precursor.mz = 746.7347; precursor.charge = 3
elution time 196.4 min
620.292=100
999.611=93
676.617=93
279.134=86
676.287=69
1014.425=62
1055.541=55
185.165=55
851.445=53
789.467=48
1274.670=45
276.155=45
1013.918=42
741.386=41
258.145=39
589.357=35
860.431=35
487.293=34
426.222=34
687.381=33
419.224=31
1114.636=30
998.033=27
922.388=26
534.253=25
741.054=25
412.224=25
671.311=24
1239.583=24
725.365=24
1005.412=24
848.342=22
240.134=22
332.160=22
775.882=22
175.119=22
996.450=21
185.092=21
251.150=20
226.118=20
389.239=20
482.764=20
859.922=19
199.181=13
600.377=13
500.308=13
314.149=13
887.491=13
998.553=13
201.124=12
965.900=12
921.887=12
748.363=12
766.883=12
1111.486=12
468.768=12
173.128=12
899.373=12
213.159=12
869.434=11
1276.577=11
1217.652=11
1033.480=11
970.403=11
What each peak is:
- 276.155: y(2) +EK
- 389.239: y(3) +I
- 589.357: y(5) +SL
- 789.467: y(7) +TV
- 999.611: y(9) +PL
- 500.308: y(9)(2+)
- 1114.636: y(10) +D
- 1274.670: y(11) +C[+57.0215]
- 998.033: y(17)(2+)
- 1055.541: y(18)(2+) +D
- 851.445: b(7)
- 426.222: b(7)(2+)
- 482.764: b(8)(2+) +L
- 1239.583: b(10) +C[+57.0215]D
- 620.292: b(10)(2+)
- 725.365: b(12)(2+) +PL
- 775.882: b(13)(2+) +T
- 258.145: y(2)-H2O
- 226.118: b(2)-H2O
- 766.883: b(13)-H2O(2+)
- 859.922: b(15)-H2O(2+)
- 860.431: b(15)-NH3(2+)
- 741.054: precursor-NH3(3+)
- 173.128: internal-TV-CO
- 201.124: internal-TV
- 251.150: internal-HL
- 741.386: precursor-NH3(3+)+i
Likeliest peptide: KDITQQHLC[+57.0215]DPLTVSLIEK, probability 99%
Chemical formula: C97H164N26O32S
Calculated monoisotopic mass: 2237.1726 Da
Explained intensity: 49%
Backbone bonds with an ion: 11 of 18
Protein: Germinal-center associated nuclear protein (MCM3AP, O60318)
Protein's organism: Homo sapiens
Neutral mass: 2237.182 Da

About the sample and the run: Taxonomy: Homo sapiens. Conditions of this sample: material: peripheral blood mononuclear cell nuclear extract; treatment: none (nuclear proteome); extract: nuclear extract, FASP digest; method: label-free, SAX fractionation; fraction: SAX pH 8. Digested with trypsin. Fragmentation used: HCD.